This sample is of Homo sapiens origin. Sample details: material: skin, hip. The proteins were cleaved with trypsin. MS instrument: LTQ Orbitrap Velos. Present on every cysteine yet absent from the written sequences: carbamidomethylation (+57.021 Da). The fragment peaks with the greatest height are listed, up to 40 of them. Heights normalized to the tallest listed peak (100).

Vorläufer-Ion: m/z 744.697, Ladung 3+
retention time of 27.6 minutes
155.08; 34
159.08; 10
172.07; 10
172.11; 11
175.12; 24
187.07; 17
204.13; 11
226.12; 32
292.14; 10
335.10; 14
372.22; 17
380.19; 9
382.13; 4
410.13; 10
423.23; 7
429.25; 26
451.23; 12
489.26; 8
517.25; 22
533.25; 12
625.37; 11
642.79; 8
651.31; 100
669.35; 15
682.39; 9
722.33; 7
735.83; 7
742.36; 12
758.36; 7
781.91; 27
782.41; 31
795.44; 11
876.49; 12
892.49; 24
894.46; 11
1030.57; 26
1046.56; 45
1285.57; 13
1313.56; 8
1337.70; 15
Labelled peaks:
  204.13 y2
  372.22 y4
  429.25 y5
  625.37 y7
  682.39 y8
  795.44 y9
  892.49 y10
  1046.56 y12
  1337.70 y15
  669.35 y15(2+)
  781.91 y18(2+)
  894.46 y21(2+)
  187.07 b2
  159.08 a2
  226.12 int PGA
  292.14 int PGH
  380.19 int PGAPG
  451.23 int PGAPGA
  517.25 int PGAPGH
  782.41 y18(2+) isotope
Candidates, best first: {"GENGSPGAPGAPGHPGPP[+15.9949]GPVGPAGK": "tentative"}